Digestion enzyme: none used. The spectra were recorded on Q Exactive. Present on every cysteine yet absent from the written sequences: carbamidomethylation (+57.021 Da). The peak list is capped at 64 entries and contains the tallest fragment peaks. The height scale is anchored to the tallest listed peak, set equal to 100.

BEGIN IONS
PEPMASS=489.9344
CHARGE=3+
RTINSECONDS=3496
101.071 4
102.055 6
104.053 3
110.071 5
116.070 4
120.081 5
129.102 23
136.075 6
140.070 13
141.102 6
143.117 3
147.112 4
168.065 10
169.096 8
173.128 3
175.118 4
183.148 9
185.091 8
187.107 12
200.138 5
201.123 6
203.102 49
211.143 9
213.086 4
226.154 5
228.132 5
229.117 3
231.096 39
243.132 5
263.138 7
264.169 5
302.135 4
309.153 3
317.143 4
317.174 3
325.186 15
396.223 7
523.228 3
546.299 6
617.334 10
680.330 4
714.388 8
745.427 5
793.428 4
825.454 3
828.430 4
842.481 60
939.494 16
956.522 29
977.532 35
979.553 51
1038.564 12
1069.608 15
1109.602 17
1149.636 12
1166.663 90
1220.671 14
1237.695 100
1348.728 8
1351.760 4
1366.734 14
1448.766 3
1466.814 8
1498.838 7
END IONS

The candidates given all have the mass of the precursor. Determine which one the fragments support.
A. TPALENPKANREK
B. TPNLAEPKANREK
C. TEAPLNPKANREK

Result: C, TEAPLNPKANREK. b and y ions with a match: 7 for A, 6 for B and 12 for C.

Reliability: firm, 99%
Labelled peaks: y11 1237.695, y10 1166.663, y7 842.481, a2 203.102, b2 231.096, y8 956.522, y1-H2O 129.102, y8-NH3 939.494, y9 1069.608, internal PLN 325.186, y12 1366.734, y11-NH3 1220.671, y10-NH3 1149.636, y5 617.334, internal PL-CO 183.148, internal PL 211.143, internal AP 169.096, y12-H2O 1348.728, internal APLN 396.223, internal AP-CO 141.102, immonium E 102.055, y4 546.299, internal LN 228.132, y6 745.427, internal KA 200.138, internal PK 226.154, b2-H2O 213.086, y1 147.112, b3 302.135, y7-NH3 825.454